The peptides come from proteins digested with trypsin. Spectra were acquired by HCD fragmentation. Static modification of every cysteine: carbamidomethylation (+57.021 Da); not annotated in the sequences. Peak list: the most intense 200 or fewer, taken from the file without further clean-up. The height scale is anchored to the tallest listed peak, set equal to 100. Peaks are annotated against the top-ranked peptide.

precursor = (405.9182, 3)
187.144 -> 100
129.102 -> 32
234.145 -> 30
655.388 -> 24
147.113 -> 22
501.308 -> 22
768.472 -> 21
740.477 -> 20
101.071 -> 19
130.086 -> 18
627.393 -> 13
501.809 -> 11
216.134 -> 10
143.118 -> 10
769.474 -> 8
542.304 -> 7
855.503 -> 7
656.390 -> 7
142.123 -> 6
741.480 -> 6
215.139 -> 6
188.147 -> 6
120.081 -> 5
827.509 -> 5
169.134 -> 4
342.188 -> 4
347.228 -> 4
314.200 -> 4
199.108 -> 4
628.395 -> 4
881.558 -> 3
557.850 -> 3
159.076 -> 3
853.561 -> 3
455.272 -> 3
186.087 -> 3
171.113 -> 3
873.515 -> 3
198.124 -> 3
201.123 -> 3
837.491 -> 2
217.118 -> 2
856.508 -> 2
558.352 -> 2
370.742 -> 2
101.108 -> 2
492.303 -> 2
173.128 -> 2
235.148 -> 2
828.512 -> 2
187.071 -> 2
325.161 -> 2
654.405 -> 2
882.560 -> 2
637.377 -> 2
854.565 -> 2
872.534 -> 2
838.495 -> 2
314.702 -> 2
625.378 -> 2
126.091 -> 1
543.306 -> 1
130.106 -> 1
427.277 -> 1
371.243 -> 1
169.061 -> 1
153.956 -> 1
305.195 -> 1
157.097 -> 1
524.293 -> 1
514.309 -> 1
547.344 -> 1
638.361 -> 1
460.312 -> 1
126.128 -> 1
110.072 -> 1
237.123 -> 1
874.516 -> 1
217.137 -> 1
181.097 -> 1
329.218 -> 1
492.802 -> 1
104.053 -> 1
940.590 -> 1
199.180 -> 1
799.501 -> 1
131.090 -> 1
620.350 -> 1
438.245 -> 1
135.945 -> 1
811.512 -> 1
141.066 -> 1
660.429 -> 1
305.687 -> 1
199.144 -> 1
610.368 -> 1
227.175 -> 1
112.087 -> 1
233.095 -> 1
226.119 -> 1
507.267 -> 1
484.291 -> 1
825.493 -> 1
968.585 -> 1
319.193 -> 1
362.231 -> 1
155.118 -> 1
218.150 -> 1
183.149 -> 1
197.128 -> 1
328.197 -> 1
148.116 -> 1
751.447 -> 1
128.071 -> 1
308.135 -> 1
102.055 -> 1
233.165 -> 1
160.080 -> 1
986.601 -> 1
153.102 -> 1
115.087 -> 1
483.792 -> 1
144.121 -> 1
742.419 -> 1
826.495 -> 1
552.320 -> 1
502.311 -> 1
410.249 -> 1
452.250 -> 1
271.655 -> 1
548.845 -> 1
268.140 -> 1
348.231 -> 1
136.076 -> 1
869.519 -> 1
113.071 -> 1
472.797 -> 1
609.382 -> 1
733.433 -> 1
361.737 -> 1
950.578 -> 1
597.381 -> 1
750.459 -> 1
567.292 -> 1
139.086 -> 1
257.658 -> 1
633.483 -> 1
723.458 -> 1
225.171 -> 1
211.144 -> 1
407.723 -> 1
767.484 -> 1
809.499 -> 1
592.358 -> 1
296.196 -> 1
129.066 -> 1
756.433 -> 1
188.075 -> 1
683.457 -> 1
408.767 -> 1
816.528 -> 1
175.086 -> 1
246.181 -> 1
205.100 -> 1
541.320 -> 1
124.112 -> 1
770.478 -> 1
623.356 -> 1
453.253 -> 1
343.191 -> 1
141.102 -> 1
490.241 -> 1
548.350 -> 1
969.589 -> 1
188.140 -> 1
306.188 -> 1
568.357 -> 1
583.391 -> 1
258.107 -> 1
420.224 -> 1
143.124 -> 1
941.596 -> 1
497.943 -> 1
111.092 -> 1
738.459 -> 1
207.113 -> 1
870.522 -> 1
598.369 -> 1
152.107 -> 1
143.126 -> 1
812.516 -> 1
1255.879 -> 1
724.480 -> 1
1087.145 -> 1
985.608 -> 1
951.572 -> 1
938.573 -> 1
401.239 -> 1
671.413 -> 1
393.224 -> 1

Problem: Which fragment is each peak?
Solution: 147.113: y1 +K, 234.145: y2 +S, 347.228: y3 +L, 460.312: y4 +L, 547.344: y5 +S, 660.429: y6 +L, 816.528: y7 +R, 408.767: y7++, 472.797: y8++ +Q, 501.308: y9++ +G, 557.850: y10++ +L, 215.139: b2 +TL, 756.433: b7, 869.519: b8 +L, 129.102: y1-H2O, 130.086: y1-NH3, 216.134: y2-H2O, 217.118: y2-NH3, 329.218: y3-H2O, 799.501: y7-NH3, 492.303: y9-H2O++, 548.845: y10-H2O++, 197.128: b2-H2O, 187.144: a2, 143.118: internal LG-CO, 171.113: internal LG, 173.128: internal LS-CO, 186.087: internal GQ, 199.180: internal LL-CO, 201.123: internal LS, 227.175: internal LL, 342.188: internal GQR, 401.239: internal SLLS, 455.272: internal LGQR, 101.071: Imm-Q, 101.108: Imm-K, 112.087: Imm-R-NH3, 130.106: y1-H2O M+1, 131.090: y1-NH3 M+1, 144.121: internal LG-CO M+1, 148.116: y1 M+1, 188.147: a2 M+1, 217.137: y2-H2O M+1, 235.148: y2 M+1, 343.191: internal GQR M+1, 348.231: y3 M+1, 492.802: y9-H2O++ M+1, 501.809: y9++ M+1, 502.311: y9++ M+2, 548.350: y5 M+1, 558.352: y10++ M+1, 870.522: b8 M+1

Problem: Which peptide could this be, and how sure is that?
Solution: TLGQRLSLLSK, 0.99